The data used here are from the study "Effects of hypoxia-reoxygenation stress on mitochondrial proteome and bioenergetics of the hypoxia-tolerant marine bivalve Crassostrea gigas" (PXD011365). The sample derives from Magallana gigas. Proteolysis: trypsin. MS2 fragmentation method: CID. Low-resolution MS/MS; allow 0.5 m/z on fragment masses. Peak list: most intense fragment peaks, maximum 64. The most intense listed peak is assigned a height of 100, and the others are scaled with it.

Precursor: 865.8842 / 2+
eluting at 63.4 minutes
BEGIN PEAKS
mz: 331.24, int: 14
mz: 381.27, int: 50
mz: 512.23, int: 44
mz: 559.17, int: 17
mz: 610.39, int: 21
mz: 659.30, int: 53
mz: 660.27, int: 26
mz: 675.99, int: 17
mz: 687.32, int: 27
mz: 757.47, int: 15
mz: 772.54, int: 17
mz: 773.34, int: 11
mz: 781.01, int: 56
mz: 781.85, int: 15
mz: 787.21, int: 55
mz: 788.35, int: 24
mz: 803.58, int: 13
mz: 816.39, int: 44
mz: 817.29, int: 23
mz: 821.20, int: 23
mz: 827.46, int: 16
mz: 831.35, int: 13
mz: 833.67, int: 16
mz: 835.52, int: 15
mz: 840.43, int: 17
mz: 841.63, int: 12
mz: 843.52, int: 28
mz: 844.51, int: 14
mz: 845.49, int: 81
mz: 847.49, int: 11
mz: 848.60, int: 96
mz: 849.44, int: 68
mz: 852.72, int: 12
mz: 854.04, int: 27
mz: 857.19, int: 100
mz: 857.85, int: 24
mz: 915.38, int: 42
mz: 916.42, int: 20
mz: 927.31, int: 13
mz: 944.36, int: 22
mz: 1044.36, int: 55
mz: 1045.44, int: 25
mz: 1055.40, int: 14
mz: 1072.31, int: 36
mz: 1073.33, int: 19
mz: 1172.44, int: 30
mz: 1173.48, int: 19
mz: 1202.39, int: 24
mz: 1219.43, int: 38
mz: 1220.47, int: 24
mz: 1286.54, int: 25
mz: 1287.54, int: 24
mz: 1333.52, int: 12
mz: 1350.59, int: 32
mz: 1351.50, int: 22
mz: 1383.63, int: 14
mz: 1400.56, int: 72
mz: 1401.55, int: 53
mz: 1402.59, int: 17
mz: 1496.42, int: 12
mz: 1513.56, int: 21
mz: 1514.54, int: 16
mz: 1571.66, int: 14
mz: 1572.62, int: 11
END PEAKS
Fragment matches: 331.24 -> b2, 381.27 -> y3, 512.23 -> y4, 559.17 -> b4, 659.30 -> y5, 660.27 -> y5 13C, 687.32 -> b5, 781.01 -> y12²⁺, 787.21 -> y6, 788.35 -> y6 13C, 816.39 -> b6, 817.29 -> b6 13C, 857.19 -> parent-H2O²⁺, 915.38 -> y7, 916.42 -> y7 13C, 927.31 -> b7-NH3, 944.36 -> b7, 1044.36 -> y8, 1045.44 -> y8 13C, 1055.40 -> b8-NH3, 1072.31 -> b8, 1073.33 -> b8 13C, 1172.44 -> y9, 1173.48 -> y9 13C, 1202.39 -> b9-NH3, 1219.43 -> b9, 1220.47 -> b9 13C, 1286.54 -> y10, 1287.54 -> y10 13C, 1333.52 -> b10-NH3, 1350.59 -> b10, 1351.50 -> b10 13C, 1383.63 -> y11-NH3, 1400.56 -> y11, 1401.55 -> y11 13C, 1496.42 -> b11-NH3, 1513.56 -> b11, 1514.54 -> b11 13C
Peptide matches:
* (cam)-LC(cam)NNQEQQFMYAK	80%
Neutral mass: 1729.754 Da